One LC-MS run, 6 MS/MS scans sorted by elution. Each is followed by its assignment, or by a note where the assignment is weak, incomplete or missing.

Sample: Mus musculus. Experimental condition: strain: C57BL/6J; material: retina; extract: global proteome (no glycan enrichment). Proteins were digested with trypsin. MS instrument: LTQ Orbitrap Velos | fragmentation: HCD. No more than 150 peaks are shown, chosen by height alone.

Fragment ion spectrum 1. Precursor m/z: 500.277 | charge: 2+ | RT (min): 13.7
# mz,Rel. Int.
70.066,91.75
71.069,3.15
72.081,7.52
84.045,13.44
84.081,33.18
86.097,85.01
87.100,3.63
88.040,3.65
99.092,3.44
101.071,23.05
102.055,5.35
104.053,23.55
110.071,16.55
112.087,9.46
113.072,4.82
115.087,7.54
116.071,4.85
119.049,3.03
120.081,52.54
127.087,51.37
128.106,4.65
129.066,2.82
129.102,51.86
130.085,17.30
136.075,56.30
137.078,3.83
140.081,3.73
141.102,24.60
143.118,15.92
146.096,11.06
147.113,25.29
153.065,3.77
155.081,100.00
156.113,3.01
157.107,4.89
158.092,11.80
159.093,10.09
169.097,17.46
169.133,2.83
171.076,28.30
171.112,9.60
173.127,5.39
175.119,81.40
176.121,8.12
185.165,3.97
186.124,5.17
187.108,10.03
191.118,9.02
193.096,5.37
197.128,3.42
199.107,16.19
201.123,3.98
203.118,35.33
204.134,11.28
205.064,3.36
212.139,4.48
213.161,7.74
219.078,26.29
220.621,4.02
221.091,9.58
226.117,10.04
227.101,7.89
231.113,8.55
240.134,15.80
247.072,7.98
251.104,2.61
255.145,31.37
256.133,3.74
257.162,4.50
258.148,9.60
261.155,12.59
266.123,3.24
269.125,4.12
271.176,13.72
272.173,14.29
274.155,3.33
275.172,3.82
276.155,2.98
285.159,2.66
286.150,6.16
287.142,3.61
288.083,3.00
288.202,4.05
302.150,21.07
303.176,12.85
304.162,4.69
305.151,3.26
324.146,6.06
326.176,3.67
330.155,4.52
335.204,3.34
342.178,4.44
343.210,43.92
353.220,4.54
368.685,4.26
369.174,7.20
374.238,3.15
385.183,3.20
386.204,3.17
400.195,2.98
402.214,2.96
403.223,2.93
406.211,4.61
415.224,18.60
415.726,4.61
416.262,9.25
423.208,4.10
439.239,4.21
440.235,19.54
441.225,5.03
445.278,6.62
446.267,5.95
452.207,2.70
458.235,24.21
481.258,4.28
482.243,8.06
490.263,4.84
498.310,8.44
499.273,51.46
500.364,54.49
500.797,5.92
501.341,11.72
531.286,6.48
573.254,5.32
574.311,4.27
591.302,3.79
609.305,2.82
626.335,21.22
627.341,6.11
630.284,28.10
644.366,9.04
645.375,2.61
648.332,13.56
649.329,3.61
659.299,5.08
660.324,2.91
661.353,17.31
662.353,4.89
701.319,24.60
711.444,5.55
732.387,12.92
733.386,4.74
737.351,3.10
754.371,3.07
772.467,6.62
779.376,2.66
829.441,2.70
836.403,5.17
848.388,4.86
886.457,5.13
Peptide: IGPASQ(+0.98)GLQK
Certainty: fairly confident
Other possibilities: IGPASQGLQ(+0.98)K (doubtful)
The fragments leave the site open.
Modified residues: deamidation on Q6
Formula: C43H74N12O15
Order taken from the database: G7-L8
Fragment annotation (top candidate): imm. P 70.066, imm. P isotope 71.069, imm. Q-NH3 84.045, imm. K-NH3 84.081, imm. L/I 86.097, imm. L/I isotope 87.100, imm. Q 101.071, y1-H2O 129.102, y1-NH3 130.085, a2 143.118, y1 147.113, b2 171.112, y2-H2O 257.162, y2-NH3 258.148, y2 275.172, y8-H2O^2+ 406.211, y8^2+ 415.224, y8^2+ isotope 415.726, y4 445.278, y5 574.311, y6 661.353, y6 isotope 662.353, y7 732.387, y7 isotope 733.386, y8 829.441, b9-NH3 836.403, y9 886.457

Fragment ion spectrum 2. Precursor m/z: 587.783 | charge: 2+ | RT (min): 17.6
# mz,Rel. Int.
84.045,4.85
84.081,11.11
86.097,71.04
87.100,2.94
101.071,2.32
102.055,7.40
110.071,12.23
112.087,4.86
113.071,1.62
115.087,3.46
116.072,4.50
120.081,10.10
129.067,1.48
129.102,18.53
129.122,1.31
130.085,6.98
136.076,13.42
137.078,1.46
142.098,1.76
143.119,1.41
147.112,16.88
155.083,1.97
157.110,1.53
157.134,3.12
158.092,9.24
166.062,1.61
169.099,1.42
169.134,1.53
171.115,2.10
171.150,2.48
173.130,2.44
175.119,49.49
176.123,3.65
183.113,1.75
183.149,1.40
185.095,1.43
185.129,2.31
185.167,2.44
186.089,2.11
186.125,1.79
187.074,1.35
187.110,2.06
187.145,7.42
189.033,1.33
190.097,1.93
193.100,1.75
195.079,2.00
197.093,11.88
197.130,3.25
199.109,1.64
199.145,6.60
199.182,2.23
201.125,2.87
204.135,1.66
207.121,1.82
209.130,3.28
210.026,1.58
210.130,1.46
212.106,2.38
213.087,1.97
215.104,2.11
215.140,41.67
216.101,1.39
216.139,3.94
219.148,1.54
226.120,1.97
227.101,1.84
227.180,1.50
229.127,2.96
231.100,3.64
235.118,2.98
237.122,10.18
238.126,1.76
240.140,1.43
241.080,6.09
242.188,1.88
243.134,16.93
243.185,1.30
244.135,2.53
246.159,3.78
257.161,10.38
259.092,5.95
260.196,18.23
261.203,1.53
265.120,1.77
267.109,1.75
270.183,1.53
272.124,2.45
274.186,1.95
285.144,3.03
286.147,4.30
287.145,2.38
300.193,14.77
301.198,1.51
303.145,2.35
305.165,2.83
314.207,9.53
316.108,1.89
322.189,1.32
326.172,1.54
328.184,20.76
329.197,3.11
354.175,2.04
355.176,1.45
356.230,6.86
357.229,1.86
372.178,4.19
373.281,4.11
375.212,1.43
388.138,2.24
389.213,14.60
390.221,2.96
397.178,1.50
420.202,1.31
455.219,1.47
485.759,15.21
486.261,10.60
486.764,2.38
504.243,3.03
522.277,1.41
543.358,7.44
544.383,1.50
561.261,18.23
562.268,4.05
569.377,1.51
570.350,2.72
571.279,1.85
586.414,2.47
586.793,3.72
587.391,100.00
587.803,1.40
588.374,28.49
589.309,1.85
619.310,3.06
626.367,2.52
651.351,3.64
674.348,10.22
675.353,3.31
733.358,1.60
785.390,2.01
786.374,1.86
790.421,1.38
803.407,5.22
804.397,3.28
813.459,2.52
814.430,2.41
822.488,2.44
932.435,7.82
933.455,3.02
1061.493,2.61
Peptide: IEEELGDE(+14.02)AR
Certainty: fairly confident
Modified residues: methylation on E8
Formula: C48H79N13O21
Order taken from the database: none
Fragment annotation: imm. E-H2O 84.045, imm. L/I 86.097, imm. L/I isotope 87.100, imm. E 102.055, imm. R-NH3 112.087, y1-H2O 157.110, y1-NH3 158.092, y1 175.119, y1 isotope 176.123, a2 215.140, y2-NH3 229.127, b2 243.134, b2 isotope 244.135, y2 246.159, y5-H2O^2+ 272.124, b3 372.178, EEE internal 388.138, y3 389.213, y4 504.243, y5 561.261, y5 isotope 562.268, y6 674.348, y6 isotope 675.353, y7-H2O 785.390, y7-NH3 786.374, y7 803.407, y8 932.435, y9 1061.493

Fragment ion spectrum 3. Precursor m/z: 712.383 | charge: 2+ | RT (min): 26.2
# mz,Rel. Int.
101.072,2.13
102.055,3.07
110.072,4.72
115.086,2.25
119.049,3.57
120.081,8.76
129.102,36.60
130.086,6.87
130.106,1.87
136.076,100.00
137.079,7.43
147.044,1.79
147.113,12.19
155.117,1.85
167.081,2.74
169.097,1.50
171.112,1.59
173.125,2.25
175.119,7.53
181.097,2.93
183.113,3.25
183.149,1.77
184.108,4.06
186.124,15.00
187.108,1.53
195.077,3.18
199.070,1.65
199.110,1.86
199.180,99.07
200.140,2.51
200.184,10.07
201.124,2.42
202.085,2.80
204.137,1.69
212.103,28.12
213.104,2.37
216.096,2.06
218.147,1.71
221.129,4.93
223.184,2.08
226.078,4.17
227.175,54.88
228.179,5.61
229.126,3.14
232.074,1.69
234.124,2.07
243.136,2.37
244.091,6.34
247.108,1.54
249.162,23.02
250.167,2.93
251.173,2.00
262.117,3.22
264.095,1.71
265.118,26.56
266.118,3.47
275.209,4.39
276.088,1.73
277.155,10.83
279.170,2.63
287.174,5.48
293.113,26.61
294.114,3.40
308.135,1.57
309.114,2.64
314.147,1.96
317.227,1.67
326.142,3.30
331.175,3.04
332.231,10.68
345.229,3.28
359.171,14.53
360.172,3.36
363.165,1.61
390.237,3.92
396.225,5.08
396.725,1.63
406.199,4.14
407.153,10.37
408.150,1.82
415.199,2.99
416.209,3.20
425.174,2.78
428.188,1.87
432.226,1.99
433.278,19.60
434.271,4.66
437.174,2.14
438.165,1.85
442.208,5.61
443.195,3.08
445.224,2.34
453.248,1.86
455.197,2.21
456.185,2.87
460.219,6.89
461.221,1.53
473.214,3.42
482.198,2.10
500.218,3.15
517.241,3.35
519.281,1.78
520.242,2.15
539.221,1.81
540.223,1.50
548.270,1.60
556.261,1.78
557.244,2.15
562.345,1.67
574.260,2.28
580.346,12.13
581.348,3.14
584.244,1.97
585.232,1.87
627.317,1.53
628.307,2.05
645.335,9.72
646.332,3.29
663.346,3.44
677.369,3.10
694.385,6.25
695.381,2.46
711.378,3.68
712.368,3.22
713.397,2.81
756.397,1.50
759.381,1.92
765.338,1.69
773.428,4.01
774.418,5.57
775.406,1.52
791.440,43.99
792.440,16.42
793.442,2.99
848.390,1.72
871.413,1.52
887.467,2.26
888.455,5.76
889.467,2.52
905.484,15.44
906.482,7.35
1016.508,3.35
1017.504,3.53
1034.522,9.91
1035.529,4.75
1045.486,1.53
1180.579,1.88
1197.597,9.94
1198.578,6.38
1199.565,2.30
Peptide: ILYENPNFTGKK
Certainty: confident
Modified residues: none
Formula: C66H102N16O19
Order taken from the database: none
Fragment annotation: imm. E 102.055, imm. F 120.081, y1-H2O 129.102, y1-NH3 130.086, y1-H2O isotope 130.106, imm. Y 136.076, imm. Y isotope 137.079, y1 147.113, NP-CO internal 184.108, GK internal 186.124, a2 199.180, a2 isotope 200.184, NP internal 212.103, NP internal isotope 213.104, EN-CO internal 216.096, b2 227.175, b2 isotope 228.179, NF-CO internal 234.124, EN internal 244.091, LY-CO internal 249.162, LY-CO internal isotope 250.167, NF internal 262.117, YE-CO internal 265.118, y2 275.209, LY internal 277.155, TGK internal 287.174, YE internal 293.113, YE internal isotope 294.114, y3 332.231, PNF internal 359.171, PNF internal isotope 360.172, NFT internal 363.165, b3 390.237, y7^2+ 396.225, y7^2+ isotope 396.725, LYE internal 406.199, y4 433.278, y8^2+ 453.248, PNFT internal 460.219, PNFT internal isotope 461.221, NPNF internal 473.214, PNFTG internal 517.241, b4 519.281, LYEN internal 520.242, y5-H2O 562.345, y5 580.346, y5 isotope 581.348, PNFTGK internal 645.335, y6-NH3 677.369, y6 694.385, y7-H2O 773.428, y7-NH3 774.418, y7 791.440, y7 isotope 792.440, y7 2nd isotope 793.442, y8-H2O 887.467, y8-NH3 888.455, y8 905.484, y8 isotope 906.482, y9-H2O 1016.508, y9-NH3 1017.504, y9 1034.522, y9 isotope 1035.529, y10-NH3 1180.579, y10 1197.597

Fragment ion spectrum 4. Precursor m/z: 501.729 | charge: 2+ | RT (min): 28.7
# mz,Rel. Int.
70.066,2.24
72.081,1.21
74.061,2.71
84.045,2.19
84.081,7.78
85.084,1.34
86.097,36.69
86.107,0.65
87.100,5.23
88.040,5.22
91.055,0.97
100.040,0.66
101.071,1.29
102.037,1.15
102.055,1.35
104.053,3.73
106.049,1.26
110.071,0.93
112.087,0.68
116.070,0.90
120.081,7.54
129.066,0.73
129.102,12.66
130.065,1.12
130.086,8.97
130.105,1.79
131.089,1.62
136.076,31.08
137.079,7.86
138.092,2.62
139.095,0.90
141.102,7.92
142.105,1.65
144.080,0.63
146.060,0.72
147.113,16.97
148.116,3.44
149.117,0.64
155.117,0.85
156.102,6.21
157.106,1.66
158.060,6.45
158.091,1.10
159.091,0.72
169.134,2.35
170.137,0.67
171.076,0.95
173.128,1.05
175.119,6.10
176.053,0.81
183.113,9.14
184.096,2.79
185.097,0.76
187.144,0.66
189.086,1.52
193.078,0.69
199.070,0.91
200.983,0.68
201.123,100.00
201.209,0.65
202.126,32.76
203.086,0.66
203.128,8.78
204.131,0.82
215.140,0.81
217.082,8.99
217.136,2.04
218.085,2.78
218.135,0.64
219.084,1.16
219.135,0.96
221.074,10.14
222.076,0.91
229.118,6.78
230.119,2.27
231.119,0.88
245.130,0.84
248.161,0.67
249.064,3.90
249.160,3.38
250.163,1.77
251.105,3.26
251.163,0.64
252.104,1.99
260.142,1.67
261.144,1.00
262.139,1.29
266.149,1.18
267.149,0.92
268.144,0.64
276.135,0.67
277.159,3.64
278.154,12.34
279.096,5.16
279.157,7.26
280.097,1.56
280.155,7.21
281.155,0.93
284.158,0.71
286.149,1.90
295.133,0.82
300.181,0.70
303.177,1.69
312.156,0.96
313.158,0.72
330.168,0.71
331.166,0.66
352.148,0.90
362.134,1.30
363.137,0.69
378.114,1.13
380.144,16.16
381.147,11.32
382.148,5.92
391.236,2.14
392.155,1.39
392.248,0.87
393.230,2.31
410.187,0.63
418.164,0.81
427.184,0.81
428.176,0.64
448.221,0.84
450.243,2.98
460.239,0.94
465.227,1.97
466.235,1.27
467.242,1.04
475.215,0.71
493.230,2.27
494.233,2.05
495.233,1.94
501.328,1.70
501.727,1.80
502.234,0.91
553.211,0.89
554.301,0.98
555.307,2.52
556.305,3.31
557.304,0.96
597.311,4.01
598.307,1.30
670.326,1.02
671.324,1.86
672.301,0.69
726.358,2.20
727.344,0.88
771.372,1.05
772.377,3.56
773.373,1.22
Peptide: M(+15.99)FE(-18.01)FFQR
Certainty: doubtful
Fragment annotation: imm. Q-NH3 84.045, imm. Q 101.071, imm. M 104.053, imm. R-NH3 112.087, imm. F 120.081, y1-NH3 158.091, y1 175.119, y2-NH3 286.149, y2 303.177, y3 450.243, p^2+ 501.727, b4 553.211, y4 597.311

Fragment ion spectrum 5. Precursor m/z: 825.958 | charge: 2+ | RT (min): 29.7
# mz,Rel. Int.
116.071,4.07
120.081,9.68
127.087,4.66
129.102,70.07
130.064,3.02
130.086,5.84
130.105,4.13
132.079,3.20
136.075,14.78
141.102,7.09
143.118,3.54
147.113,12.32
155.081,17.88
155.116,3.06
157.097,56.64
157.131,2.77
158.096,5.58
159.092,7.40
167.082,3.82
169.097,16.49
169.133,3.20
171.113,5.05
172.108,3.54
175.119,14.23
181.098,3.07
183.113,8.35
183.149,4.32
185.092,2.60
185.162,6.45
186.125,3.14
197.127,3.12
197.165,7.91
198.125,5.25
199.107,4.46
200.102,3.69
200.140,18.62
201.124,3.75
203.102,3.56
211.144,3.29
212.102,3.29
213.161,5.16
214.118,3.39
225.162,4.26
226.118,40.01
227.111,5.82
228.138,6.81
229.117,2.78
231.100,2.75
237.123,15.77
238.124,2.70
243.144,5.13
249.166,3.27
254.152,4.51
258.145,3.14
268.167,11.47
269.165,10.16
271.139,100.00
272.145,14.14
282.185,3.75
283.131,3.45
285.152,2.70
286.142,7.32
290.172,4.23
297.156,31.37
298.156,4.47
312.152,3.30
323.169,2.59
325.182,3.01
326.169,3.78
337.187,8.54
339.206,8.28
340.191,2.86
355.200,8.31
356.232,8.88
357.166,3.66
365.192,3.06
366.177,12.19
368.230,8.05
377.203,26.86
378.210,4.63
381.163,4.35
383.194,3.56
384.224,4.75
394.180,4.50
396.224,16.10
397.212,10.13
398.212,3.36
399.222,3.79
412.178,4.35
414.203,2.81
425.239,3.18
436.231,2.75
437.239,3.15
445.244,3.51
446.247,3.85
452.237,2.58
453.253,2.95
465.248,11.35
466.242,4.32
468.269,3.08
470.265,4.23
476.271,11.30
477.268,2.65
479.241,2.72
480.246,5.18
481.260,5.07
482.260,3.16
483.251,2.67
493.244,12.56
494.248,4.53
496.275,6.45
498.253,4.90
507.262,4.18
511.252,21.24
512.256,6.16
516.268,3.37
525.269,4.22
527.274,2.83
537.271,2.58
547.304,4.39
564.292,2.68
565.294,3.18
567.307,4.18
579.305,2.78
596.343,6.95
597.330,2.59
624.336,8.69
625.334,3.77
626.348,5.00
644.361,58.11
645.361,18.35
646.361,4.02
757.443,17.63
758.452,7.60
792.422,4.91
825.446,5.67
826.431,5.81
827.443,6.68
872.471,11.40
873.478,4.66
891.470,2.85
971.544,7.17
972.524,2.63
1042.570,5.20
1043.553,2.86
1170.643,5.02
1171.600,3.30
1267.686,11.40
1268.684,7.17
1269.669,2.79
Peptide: GVNLPGAAVDLPAVSE(+14.02)K
Certainty: fairly confident
Modified residues: methylation on E16
Formula: C73H123N19O24
Order taken from the database: G1-V2, G6-A7
Fragment annotation: PG-CO internal 127.087, a2 129.102, y1-NH3 130.086, a2 isotope 130.105, PA-CO internal 141.102, AV-CO internal 143.118, y1 147.113, PG internal 155.081, b2 157.097, PA internal 169.097, AV internal 171.113, LP-CO internal 183.149, VN-CO internal 186.125, GAA internal 200.102, DL-CO internal 201.124, LP internal 211.144, VN internal 214.118, PGA internal 226.118, DL internal 229.117, a3 243.144, AVS internal 258.145, LPG internal 268.167, b3 271.139, b3 isotope 272.145, AVD internal 286.142, y2 290.172, PGAA internal 297.156, PGAA internal isotope 298.156, DLP internal 326.169, PAVS internal 355.200, y3 377.203, y3 isotope 378.210, b4 384.224, PGAAV internal 396.224, AVDL internal 399.222, VDLP internal 425.239, y4 476.271, y9-H2O^2+ 477.268, PAVSE(+14.02) internal 498.253, PGAAVD internal 511.252, PGAAVD internal isotope 512.256, y5 547.304, y6-H2O 626.348, y6 644.361, y6 isotope 645.361, y6 2nd isotope 646.361, y7 757.443, y7 isotope 758.452, y8 872.471, y8 isotope 873.478, y9 971.544, y10 1042.570, y12 1170.643, y13 1267.686, y13 isotope 1268.684

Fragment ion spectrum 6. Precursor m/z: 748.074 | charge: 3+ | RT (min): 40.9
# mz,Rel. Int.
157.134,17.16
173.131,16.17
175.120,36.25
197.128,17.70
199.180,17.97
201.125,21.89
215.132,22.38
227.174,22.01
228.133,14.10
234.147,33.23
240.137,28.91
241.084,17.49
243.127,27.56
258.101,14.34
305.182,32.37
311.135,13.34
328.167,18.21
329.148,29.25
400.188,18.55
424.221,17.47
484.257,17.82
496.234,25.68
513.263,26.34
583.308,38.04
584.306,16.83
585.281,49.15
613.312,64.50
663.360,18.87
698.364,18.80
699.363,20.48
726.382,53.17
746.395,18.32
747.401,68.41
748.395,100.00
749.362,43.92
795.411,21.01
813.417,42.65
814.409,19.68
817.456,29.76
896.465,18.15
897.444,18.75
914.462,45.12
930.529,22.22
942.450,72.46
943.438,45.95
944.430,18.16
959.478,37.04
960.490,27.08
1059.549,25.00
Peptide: M(+15.99)LLQE(-18.01)LSEKLELAEQALASK
Certainty: tentative
Other possibilities: M(+15.99)LLQELS(-18.01)EKLELAEQALASK (doubtful); M(+15.99)LLQELSE(-18.01)KLELAEQALASK (doubtful)
The fragments leave the site open.
Fragment annotation (top candidate): b2-CH4SO 197.128, LL-CO internal 199.180, y4-NH3^2+ 201.125, LL internal 227.174, y2 234.147, y3 305.182, b4-H2O 484.257, b10-H2O^2+ 583.308, b5 613.312, b6 726.382, y7 746.395, b7-H2O 795.411, b7 813.417, y8 817.456, a8 914.462, y9 930.529, b8 942.450, y10 1059.549